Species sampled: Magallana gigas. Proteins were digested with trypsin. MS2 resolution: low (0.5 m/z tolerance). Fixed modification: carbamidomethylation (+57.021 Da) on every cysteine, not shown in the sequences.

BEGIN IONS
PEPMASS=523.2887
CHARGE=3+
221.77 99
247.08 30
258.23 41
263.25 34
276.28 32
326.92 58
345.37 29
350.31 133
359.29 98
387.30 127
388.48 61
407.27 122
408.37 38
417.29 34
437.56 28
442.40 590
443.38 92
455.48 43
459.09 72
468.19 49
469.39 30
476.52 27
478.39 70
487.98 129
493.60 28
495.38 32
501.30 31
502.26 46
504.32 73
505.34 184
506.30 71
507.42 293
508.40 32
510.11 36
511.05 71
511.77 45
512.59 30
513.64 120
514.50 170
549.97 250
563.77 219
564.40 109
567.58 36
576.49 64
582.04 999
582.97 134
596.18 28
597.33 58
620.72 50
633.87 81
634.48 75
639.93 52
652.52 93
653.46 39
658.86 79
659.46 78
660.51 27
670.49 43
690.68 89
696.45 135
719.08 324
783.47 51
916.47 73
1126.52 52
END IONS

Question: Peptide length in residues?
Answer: Number of residues: 14.

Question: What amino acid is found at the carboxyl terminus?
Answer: Arginine, R.

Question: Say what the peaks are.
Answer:
m/z 221.77: y4 2+
m/z 345.37: y3
m/z 417.29: b4
m/z 442.40: y4
m/z 443.38: y4 iso1
m/z 455.48: y8 2+
m/z 507.42: b9 2+
m/z 563.77: b10 2+
m/z 576.49: y10 2+
m/z 633.87: y11 2+
m/z 652.52: y6
m/z 653.46: y6 iso1
m/z 659.46: b6
m/z 660.51: b6 iso1
m/z 690.68: y12 2+
m/z 719.08: y13 2+
m/z 916.47: b8
m/z 1126.52: b10

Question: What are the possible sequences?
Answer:
* MGLDIEKEPIPGIR [near certain]

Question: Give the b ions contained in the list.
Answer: b4, b6, b8, b9 and b10.

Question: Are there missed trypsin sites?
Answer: 1, namely after K7.

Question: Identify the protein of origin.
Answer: Myosin-VIIa (A0A8W8J1D5), residues 1088 to 1101 (other genes whose proteins hold it: 1).

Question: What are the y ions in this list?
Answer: y3, y4, y6, y8, y10, y11, y12 and y13.